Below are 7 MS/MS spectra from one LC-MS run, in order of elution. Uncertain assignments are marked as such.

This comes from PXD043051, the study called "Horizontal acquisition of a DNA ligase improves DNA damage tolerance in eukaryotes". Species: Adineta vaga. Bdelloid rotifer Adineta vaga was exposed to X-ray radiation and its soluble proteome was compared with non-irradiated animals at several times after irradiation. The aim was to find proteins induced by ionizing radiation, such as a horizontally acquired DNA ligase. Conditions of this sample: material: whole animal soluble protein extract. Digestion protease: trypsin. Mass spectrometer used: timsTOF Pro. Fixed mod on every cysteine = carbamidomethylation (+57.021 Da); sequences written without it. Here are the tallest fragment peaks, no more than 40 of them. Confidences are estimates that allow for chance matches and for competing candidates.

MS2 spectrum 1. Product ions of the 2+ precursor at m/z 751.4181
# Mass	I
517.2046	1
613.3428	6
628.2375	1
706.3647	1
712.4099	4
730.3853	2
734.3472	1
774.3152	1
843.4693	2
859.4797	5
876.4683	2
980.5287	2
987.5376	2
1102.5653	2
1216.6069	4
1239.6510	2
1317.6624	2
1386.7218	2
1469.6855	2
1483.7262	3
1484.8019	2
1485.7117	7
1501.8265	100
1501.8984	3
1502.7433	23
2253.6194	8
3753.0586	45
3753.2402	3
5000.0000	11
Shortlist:
  LRENIGLFQNAAR - 60%
Peak identities:
ion	m/z
y(6)+	706.36
y(8)+ +GL	876.47
b(11)-NH3+	1239.65
prec+	1501.83

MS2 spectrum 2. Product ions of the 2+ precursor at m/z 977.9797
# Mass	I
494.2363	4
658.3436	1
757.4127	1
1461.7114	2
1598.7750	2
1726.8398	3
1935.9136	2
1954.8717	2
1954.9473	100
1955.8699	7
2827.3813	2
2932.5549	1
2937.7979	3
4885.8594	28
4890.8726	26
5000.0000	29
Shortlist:
  LDQHPCIITTNEMGAVR - 60%
Peak identities:
ion	m/z
y(13)+	1461.71
y(14)+ +H	1598.78
y(15)+ +Q	1726.84
b(4)+	494.24
prec+	1954.95

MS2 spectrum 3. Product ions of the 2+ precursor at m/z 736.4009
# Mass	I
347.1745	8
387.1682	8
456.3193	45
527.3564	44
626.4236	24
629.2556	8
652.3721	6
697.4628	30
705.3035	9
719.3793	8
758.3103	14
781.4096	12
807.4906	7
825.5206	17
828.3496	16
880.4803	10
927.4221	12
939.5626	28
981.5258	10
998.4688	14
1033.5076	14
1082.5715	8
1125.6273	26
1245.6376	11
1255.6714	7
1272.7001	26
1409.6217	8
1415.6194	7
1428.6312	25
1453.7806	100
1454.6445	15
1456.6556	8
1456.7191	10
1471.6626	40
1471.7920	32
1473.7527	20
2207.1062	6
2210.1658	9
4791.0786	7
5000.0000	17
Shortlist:
  QAFGENQAVAPLVK - 99%
Peak identities:
ion	m/z
y(4)+	456.32
y(5)+ +A	527.36
y(6)+ +V	626.42
y(7)+ +A	697.46
y(8)+ +Q	825.52
y(9)+ +N	939.56
y(11)+ +GE	1125.63
y(12)+ +F	1272.70
b(3)+ +QAF	347.17
y(12)-NH3+	1255.67
b(4)-NH3+	387.17
b(7)-NH3+	758.31
b(10)-H2O+	998.47
prec+	1471.79

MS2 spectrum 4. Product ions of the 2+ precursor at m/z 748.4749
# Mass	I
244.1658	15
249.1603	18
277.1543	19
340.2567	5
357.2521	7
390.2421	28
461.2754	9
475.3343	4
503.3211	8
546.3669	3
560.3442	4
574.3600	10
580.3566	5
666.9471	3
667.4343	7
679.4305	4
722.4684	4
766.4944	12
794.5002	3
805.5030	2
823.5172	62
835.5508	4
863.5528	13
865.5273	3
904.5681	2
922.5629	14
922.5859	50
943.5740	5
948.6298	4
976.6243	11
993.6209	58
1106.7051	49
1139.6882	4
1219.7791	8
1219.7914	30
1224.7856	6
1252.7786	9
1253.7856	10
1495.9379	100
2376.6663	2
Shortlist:
  YILLAVGGRPVLPK - 99%
Peak identities:
ion	m/z
y(2)+ +PK	244.17
y(3)+ +L	357.25
y(7)+	766.49
y(8)+ +G	823.52
y(9)+ +V	922.59
y(10)+ +A	993.62
y(11)+ +L	1106.71
y(12)+ +L	1219.79
y(13)++ +I	666.95
b(2)+ +YI	277.15
b(3)+ +L	390.24
b(4)+ +L	503.32
b(5)+ +A	574.36
b(9)+	943.57
b(11)+ +PV	1139.69
b(12)+ +L	1252.78
a(2)+	249.16
a(5)+	546.37
a(12)+	1224.79
prec+	1495.94
b(12)+ iso1	1253.79

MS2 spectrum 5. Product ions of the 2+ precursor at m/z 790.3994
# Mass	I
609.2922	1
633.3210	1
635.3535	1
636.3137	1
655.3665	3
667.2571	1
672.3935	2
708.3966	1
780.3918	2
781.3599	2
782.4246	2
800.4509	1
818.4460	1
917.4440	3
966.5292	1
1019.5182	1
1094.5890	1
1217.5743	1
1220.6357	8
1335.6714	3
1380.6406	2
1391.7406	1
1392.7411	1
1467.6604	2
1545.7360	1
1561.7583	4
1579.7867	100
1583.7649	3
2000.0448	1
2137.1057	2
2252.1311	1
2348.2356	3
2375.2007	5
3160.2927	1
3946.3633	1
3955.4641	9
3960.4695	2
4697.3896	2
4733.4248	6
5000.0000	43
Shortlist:
  MLDCFIQPFRPR - 90%
Peak identities:
ion	m/z
y(5)+	672.39
y(6)+ +Q	800.45
y(9)+ +CFI	1220.64
y(10)+ +D	1335.67
b(5)+	667.26
y(5)-NH3+	655.37
prec+	1579.79

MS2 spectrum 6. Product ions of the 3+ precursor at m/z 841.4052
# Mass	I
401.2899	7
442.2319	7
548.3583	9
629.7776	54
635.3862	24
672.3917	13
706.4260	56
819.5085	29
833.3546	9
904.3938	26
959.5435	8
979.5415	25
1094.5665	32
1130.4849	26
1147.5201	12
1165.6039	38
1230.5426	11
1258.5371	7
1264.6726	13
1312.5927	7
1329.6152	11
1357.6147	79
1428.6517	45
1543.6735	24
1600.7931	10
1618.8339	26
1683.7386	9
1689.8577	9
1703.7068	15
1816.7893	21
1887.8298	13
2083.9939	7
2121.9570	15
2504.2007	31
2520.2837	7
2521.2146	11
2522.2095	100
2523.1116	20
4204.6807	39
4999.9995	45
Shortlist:
  SGHAVHEDAPEQVAECIASFLVR - 90%
Peak identities:
ion	m/z
y(9)+	1094.57
y(10)+ +A	1165.60
y(11)+ +V	1264.67
y(14)+ +PEQ	1618.83
y(15)+ +A	1689.86
b(8)+	833.35
b(9)+ +A	904.39
b(11)+ +PE	1130.48
b(12)+ +Q	1258.54
b(12)++	629.78
b(13)+ +V	1357.61
b(14)+ +A	1428.65
a(12)+	1230.54
a(13)+	1329.62
prec+	2522.21

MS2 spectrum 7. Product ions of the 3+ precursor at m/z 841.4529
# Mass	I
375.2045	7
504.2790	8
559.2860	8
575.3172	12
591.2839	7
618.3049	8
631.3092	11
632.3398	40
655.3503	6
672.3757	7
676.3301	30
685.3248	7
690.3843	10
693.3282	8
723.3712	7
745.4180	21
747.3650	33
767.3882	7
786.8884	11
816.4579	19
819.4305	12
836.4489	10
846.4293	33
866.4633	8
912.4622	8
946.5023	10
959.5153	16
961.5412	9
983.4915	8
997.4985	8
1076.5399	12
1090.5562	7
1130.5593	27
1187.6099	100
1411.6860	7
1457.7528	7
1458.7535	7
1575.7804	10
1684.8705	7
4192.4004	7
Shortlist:
  NFLTTLFLSQGIPMLVAGDELSR - 90%
Peak identities:
ion	m/z
y(4)+	504.28
y(6)+ +GD	676.33
y(7)+ +A	747.37
y(8)+ +V	846.43
y(9)+ +L	959.52
y(10)+ +M	1090.56
y(11)+ +P	1187.61
b(3)+ +NFL	375.20
b(6)+ +TTL	690.38
b(5)-H2O+	559.29
b(6)-H2O+	672.38
b(7)-H2O+	819.43